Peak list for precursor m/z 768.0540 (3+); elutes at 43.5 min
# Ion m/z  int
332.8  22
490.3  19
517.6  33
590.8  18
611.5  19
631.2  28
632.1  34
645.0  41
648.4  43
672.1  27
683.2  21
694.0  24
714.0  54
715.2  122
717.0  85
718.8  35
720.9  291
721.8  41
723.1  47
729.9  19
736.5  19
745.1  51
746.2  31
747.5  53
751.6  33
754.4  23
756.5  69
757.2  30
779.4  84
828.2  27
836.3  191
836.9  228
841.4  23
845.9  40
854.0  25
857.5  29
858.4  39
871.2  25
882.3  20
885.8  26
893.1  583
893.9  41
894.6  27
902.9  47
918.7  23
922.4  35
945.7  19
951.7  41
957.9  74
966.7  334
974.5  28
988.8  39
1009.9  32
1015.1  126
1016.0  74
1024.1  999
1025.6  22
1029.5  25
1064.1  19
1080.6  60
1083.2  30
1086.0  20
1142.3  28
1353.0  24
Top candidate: AAIDFLNNTFYNVQTTADRK, 90%
Modifications: none
Molecular formula: C102H156N28O33
Theoretical neutral mass: 2301.1390 Da
Explained intensity: 59%
Source protein: Glucose-6-phosphate isomerase (pgi, A0A2T5IJ61)
Protein's organism: Trichococcus patagoniensis
Measured neutral mass: 2301.140 Da
Order taken from the database: N8-T9, F10-N12, V13-K20
Ions assigned: 1024.1 (y17++), 893.1 (y15++), 966.7 (y16++), 720.9 (y18+++), 836.3 (y14++), 1015.1 (y17-H2O++), 715.2 (y18-NH3+++ or y18-H2O+++), 779.4 (y13++), 1080.6 (y18++), 672.1 (y11++), 841.4 (b8-H2O), 918.7 (y8)

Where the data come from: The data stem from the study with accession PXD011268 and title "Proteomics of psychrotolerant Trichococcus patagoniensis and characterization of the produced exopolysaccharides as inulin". The sample was prepared from Trichococcus patagoniensis. Conditions of this sample: strain: DSM 18806T; material: cells; treatment: growth at 30 °C; extract: French press lysate, in-gel tryptic digest; fraction: gel slice b. The protease here was trypsin. MS2 spectra: CID, acquired on LTQ Orbitrap. Expect fragment mass errors of up to 0.5 m/z.